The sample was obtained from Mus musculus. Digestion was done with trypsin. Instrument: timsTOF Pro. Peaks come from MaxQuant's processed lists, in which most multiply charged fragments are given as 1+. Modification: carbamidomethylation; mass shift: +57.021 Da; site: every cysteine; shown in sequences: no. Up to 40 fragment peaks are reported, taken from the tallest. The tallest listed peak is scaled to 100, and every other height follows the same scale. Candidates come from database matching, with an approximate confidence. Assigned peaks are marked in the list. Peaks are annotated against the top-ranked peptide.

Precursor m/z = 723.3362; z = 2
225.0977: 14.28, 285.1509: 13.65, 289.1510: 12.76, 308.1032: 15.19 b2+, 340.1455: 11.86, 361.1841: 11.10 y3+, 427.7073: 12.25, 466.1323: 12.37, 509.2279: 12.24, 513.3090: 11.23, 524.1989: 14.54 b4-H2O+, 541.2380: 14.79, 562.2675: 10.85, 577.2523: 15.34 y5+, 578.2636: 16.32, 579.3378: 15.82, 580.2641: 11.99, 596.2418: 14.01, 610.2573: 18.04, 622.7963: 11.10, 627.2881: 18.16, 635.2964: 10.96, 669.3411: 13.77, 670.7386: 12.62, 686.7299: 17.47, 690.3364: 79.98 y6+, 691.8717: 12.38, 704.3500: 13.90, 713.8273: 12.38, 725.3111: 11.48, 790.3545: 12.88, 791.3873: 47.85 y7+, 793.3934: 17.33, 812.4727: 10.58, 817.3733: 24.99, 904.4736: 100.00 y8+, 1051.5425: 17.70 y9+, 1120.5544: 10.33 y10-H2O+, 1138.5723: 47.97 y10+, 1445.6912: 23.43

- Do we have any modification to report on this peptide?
  No, there is none to report.

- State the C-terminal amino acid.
  R (arginine).

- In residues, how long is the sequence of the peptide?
  12 residues.

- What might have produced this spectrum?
  FCSFLTLTDDAR [0.99]

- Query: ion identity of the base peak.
  m/z 904.4736 corresponds to y8+, i.e. the last 8 residues (LTLTDDAR), charge 1+.

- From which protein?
  Fibrous sheath-interacting protein 2 (Fsip2, A2ARZ3), residues 5303 to 5314.